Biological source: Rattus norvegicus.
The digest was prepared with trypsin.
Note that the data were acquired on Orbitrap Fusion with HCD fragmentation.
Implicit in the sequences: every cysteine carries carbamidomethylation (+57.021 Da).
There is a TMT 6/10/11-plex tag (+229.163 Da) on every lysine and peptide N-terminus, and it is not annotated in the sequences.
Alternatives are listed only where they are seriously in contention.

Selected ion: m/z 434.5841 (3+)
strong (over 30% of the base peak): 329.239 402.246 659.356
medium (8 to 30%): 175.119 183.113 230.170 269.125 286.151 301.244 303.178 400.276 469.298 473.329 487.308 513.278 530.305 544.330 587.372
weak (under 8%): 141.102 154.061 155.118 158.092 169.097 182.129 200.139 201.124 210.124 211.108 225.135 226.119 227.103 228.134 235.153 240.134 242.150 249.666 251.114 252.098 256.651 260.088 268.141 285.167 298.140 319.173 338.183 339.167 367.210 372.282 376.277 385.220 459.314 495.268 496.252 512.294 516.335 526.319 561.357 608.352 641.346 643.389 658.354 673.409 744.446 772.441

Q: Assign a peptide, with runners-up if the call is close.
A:
* VASGDLQVQR 99%

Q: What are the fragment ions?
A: 158.092 = y1-NH3, 175.119 = y1, 200.139 = int QV-CO, 228.134 = int QV, 230.170 = tag ion, 242.150 = int LQ, 260.088 = int SGD, 285.167 = y2-H2O, 286.151 = y2-NH3, 301.244 = a1, 303.178 = y2, 329.239 = b1, 372.282 = a2, 385.220 = y3-NH3, 400.276 = b2, 402.246 = y3, 459.314 = a3, 469.298 = b3-H2O, 487.308 = b3, 512.294 = y4-H2O, 513.278 = y4-NH3, 516.335 = a4, 526.319 = b4-H2O, 530.305 = y4, 544.330 = b4, 641.346 = b5-H2O, 643.389 = y5, 659.356 = b5, 744.446 = a6, 772.441 = b6

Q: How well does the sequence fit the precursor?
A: The theoretical m/z is 434.5840, which gives an error of +0.2 ppm.